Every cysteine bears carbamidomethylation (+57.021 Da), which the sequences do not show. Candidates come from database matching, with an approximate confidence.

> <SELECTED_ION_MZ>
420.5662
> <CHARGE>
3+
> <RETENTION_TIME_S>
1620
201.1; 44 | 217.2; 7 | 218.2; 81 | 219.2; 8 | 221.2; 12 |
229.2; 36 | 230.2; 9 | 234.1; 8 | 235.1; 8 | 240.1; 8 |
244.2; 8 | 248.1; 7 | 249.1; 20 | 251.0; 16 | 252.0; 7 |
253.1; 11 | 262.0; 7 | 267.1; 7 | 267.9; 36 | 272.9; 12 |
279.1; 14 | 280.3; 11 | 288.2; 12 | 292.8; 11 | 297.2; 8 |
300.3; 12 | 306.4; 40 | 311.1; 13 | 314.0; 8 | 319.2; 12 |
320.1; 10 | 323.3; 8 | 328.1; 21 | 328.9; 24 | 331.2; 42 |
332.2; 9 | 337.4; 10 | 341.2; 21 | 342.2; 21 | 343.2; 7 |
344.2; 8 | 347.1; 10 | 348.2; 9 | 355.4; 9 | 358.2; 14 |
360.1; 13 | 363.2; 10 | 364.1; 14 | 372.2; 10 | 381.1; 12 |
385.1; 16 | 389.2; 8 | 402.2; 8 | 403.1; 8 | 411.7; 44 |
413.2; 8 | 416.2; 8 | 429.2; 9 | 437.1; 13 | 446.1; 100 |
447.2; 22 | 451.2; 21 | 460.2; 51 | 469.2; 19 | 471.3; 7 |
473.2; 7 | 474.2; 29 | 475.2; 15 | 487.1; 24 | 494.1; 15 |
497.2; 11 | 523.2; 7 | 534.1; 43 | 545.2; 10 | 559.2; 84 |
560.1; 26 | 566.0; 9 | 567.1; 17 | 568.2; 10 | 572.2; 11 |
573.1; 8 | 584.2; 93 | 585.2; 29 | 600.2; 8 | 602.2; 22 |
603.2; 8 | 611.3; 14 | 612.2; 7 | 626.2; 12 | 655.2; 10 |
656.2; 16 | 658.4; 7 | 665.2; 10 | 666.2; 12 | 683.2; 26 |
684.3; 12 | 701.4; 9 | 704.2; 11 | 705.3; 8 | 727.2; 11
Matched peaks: y2 at 218.2 | y3 at 331.2 | y4 at 446.1 | y5 at 559.2 | y6 at 658.4 | y8^2 at 451.2 | b4 at 487.1 | b5 at 602.2 | b6 at 701.4 | y4 iso1 at 447.2 | y5 iso1 at 560.1 | b5 iso1 at 603.2
Peptide: ETKQDVIDIAK
P(correct): 99%
Monoisotopic mass: 1258.6769 Da
Share of listed intensity explained: 25%
Cleavages seen: 7 of 10
From protein: Biotin synthase (bioB, P53557)
Protein positions: 210-220
Protein's organism: Bacillus subtilis
Observed mass: 1258.677 Da
Order not shown by the fragments: E1-K3, A10-K11

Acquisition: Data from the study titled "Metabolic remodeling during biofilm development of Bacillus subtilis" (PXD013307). In terms of species, the sample is from Bacillus subtilis subsp. subtilis NCIB 3610 = ATCC 6051 = DSM 10. Conditions of this sample: strain: NCIB 3610; material: pellicle biofilm cells; time: 28 h. Digest: trypsin. Which fragmentation method? HCD. The fragment scans are low resolution (about ±0.5 m/z).